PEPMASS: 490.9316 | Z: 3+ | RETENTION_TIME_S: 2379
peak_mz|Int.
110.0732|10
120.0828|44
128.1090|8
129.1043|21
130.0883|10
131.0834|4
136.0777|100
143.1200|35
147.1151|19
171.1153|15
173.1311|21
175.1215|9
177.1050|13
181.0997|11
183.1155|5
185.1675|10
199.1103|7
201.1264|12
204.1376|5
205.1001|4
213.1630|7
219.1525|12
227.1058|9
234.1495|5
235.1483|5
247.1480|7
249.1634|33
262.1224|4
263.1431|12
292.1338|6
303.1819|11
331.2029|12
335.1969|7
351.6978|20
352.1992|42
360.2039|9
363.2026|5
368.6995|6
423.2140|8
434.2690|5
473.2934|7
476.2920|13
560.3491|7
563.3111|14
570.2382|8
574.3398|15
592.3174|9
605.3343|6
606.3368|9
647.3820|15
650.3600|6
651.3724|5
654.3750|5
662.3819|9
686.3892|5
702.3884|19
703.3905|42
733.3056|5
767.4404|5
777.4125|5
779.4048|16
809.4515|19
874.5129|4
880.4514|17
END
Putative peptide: YQSAFNLSADKVK
Match confidence: probable, 90%
Mods: none
Molecular formula: C66H103N17O21
Calculated monoisotopic mass: 1469.7514 Da
Mass error: +14.6 ppm
Matched intensity: 27%
Bond coverage: 5 of 12
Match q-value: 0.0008
Source protein: CDP-glycerol glycerophosphotransferase family protein (CNY62_04720, A0A1D2KKA5)
Protein's organism: Brochothrix thermosphacta
Stretches of unproven order: Y1-Q2, S3-F5, N6-L7, A9-V12
Assigned peaks:
y1: 147.1151
y5: 560.3491
y6: 647.3820
y8: 874.5129
b2: 292.1338
y1-H2O: 129.1043
y1-NH3: 130.0883
immonium F: 120.0828
immonium Y: 136.0777

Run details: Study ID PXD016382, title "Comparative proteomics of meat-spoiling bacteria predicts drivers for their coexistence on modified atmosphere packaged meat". The sample: material: bacterial cells; medium: meat simulation medium; time: exponential growth phase. Enzymatic digestion was performed using trypsin. MS instrument: Q Exactive HF-X | fragmentation: HCD.